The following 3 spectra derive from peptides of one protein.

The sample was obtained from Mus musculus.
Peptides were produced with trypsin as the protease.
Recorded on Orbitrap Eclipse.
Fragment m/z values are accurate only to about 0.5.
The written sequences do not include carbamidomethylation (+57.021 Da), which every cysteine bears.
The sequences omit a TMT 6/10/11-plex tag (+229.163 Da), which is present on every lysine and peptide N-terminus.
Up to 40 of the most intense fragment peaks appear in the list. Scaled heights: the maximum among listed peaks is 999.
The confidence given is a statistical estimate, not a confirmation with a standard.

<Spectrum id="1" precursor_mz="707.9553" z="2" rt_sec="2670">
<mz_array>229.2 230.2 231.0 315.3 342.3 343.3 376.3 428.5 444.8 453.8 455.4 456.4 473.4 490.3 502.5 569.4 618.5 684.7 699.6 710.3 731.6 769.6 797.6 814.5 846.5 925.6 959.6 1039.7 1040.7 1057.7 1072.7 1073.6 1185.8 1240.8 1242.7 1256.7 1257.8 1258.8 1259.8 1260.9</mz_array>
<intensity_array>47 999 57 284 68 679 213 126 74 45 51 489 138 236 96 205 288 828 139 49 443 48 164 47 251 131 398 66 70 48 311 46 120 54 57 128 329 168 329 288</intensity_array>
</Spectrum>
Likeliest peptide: LILDIQNK (prob. 0.99)
Explained peaks: 343.3 (b1) | 456.4 (b2) | 731.6 (y4) | 959.6 (y6) | 1072.7 (y7) | 618.5 (y3) | 315.3 (a1) | 846.5 (y5) | 490.3 (y2) | 376.3 (y1) | 569.4 (b3) | 797.6 (b5) | 473.4 (y2-NH3) | 925.6 (b6) | 428.5 (a2) | 1039.7 (b7) | 769.6 (a5) | 1073.6 (y7 13C)

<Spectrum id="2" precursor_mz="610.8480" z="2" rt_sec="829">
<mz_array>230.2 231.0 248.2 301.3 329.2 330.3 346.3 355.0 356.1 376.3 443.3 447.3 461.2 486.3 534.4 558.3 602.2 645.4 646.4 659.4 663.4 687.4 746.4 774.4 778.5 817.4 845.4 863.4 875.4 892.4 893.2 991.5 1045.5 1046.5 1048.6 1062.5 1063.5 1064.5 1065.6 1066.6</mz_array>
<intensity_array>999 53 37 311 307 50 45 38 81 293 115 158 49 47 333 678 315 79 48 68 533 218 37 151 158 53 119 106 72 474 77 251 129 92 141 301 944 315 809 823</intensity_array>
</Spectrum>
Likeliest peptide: VNDESAK (prob. 0.99)
Explained peaks: 558.3 (b3) | 663.4 (y4) | 892.4 (y6) | 534.4 (y3) | 602.2 (precursor-H2O 2+) | 301.3 (a1) | 329.2 (b1) | 376.3 (y1) | 687.4 (b4) | 447.3 (y2) | 778.5 (y5) | 774.4 (b5) | 845.4 (b6) | 443.3 (b2) | 645.4 (y4-H2O) | 875.4 (y6-NH3) | 659.4 (a4) | 817.4 (a6) | 746.4 (a5)

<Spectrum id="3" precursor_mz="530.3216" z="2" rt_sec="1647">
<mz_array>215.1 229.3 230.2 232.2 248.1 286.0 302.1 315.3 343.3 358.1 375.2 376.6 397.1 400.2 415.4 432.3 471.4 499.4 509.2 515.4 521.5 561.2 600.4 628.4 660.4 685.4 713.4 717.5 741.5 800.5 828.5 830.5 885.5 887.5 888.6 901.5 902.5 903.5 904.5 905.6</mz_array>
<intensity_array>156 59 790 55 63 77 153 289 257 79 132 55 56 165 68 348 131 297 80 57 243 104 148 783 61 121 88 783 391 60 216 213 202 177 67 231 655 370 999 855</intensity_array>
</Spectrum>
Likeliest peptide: IGVELSGR (prob. 0.99)
Explained peaks: 628.4 (b4) | 717.5 (y7) | 741.5 (b5) | 432.3 (y4) | 499.4 (b3) | 315.3 (a1) | 343.3 (b1) | 521.5 (precursor-H2O 2+) | 828.5 (b6) | 885.5 (b7) | 400.2 (b2) | 215.1 (y2-NH3) | 302.1 (y3-NH3) | 600.4 (a4) | 471.4 (a3) | 561.2 (y5) | 415.4 (y4-NH3) | 660.4 (y6) | 800.5 (a6) | 232.2 (y2)

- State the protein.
  Apolipoprotein B-100 (Apob, E9Q414).